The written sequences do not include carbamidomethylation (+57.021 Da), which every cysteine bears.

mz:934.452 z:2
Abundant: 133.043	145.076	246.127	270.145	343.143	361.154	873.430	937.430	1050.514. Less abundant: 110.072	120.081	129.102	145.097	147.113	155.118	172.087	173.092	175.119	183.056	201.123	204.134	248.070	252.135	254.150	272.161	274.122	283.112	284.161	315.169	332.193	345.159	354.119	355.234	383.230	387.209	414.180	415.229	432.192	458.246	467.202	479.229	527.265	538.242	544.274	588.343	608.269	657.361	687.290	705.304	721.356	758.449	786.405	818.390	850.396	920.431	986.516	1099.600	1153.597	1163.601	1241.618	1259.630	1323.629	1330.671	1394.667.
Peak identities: 129.102 (y1-H2O) | 133.043 (C(cam) immonium) | 147.113 (y1) | 201.123 (b2) | 204.134 (y2) | 315.169 (y3-NH3) | 332.193 (y3) | 343.143 (b3-H2O) | 345.159 (internal CIA) | 361.154 (b3) | 387.209 (internal CLL) | 415.229 (y4-CH4SO) | 432.192 (internal SCIA) | 458.246 (internal IACL) | 479.229 (y4) | 527.265 (b5-H2O) | 544.274 (y5-CH4SO) | 608.269 (y5) | 657.361 (y6-CH4SO) | 687.290 (b6-H2O) | 705.304 (b6) | 721.356 (y6) | 786.405 (y7-CH4SO) | 818.390 (b7) | 850.396 (y7) | 873.430 (y8-CH4SO) | 937.430 (y8) | 986.516 (y9-CH4SO) | 1050.514 (y9) | 1099.600 (y10-CH4SO) | 1163.601 (y10) | 1259.630 (y11-CH4SO) | 1323.629 (y11) | 1330.671 (y12-CH4SO) | 1394.667 (y12)
Candidate sequences: {"ISCIACLLSEIEM[Oxidation]QGK": "99%"}
Modifications: oxidation on M13
Share of listed intensity explained: 62%
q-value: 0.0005
Source protein: Tyrosine-protein phosphatase non-receptor type 23 (LOC118273550, A0A9R0EMW0)
Residues: 1659-1674
Organism: Spodoptera frugiperda
Measured neutral mass: 1866.889 Da

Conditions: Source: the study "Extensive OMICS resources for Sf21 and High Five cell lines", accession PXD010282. The study's record names Spodoptera frugiperda and Trichoplusia ni. Sample details: strain: Sf21; material: cells; extract: tryptic peptides, high pH reversed-phase prefractionated; method: MaxQuant Andromeda peak list, HCD FTMS. Digestion was done with trypsin. Fragments with a clear isotope pattern were recalculated as singly charged ions.